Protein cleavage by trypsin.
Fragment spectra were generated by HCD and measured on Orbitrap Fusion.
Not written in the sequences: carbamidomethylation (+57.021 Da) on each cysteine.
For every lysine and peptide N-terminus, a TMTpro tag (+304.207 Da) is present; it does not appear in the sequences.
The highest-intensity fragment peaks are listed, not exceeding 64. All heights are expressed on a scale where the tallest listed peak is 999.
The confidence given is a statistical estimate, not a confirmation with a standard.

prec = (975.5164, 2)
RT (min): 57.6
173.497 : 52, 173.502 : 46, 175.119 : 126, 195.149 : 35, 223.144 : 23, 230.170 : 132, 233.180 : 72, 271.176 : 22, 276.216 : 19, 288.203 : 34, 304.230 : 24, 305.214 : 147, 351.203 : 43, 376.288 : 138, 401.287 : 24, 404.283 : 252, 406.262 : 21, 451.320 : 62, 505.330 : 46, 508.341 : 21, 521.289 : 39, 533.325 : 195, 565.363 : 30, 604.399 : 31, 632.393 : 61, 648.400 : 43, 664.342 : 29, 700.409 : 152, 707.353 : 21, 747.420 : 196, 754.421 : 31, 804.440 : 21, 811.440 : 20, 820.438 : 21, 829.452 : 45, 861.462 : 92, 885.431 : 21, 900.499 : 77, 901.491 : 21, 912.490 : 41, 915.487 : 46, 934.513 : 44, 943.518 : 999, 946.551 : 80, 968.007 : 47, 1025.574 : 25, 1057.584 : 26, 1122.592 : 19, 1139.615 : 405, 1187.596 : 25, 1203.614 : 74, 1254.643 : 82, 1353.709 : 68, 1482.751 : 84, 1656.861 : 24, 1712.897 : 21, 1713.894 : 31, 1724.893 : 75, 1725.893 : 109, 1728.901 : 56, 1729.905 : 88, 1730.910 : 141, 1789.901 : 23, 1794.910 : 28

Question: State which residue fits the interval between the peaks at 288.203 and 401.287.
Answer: A residue mass of 113.084, that of leucine or isoleucine (L/I), matches the observed gap of 113.084.

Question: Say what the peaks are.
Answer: 175.119 = y1 +R, 288.203 = y2 +L, 401.287 = y3 +I, 700.409 = y7, 829.452 = y8 +E, 1203.614 = y12, 404.283 = b1 +V, 533.325 = b2 +E, 632.393 = b3 +V, 747.420 = b4 +D, 804.440 = b5 +G, 861.462 = b6 +G, 271.176 = y2-NH3, 811.440 = y8-H2O, 912.490 = y9-CH4SO, 1025.574 = y10-CH4SO, 1139.615 = y12-CH4SO, 1254.643 = y13-CH4SO, 1353.709 = y14-CH4SO, 1482.751 = y15-CH4SO, 1057.584 = b8-CH4SO, 376.288 = a1, 505.330 = a2, 604.399 = a3, 943.518 = parent-CH4SO^2, 305.214 = whole tag

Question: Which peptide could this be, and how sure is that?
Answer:
* VEVDGGIM[Oxidation]EGGGQILR [confident]

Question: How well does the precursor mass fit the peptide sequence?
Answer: theoretical_mz=975.5179; error=-1.5 ppm.